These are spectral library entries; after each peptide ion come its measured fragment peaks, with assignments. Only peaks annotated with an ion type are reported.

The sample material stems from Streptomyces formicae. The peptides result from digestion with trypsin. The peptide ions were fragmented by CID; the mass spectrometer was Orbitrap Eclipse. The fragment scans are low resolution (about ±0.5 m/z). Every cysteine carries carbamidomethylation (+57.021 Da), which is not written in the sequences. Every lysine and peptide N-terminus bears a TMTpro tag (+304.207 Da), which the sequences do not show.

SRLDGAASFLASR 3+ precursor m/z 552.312
• 388.74 (100.0) (b4(2+))
• 446.20 (5.5) (y4)
• 488.34 (6.2) (b7(2+))
• 531.31 (4.9) (b2-NH3)
• 531.88 (5.9) (b8(2+))
• 661.84 (15.1) (b10(2+))
• 680.40 (7.9) (y6)
• 697.42 (15.6) (b11(2+))
• 741.05 (13.7) (b12(2+))
• 748.41 (26.3) (a4)
• 879.46 (54.8) (y9)
• 880.42 (18.9) (y9 iso1)
Estimated confidence: almost certain

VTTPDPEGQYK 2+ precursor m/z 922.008
• 376.30 (4.5) (a1)
• 404.27 (11.8) (b1)
• 451.36 (6.1) (y1)
• 505.37 (5.7) (b2)
• 588.43 (4.6) (b3-H2O)
• 606.36 (18.2) (b3)
• 614.41 (6.6) (y2)
• 799.47 (11.6) (y4)
• 800.51 (1.8) (b5-H2O)
• 818.50 (72.6) (b5)
• 819.50 (8.2) (b5 iso1)
• 1007.54 (2.3) (y6-H2O)
• 1008.57 (2.7) (y6-NH3)
• 1025.57 (100.0) (y6)
• 1044.57 (9.6) (b7)
• 1229.69 (5.8) (b9)
• 1237.65 (33.5) (y8)
• 1238.73 (7.6) (y8 iso1)
• 1338.70 (8.3) (y9)
• 1339.78 (2.1) (y9 iso1)
• 1392.70 (6.6) (b10)
• 1439.73 (21.8) (y10)
• 1440.74 (4.4) (y10 iso1)
Estimated confidence: almost certain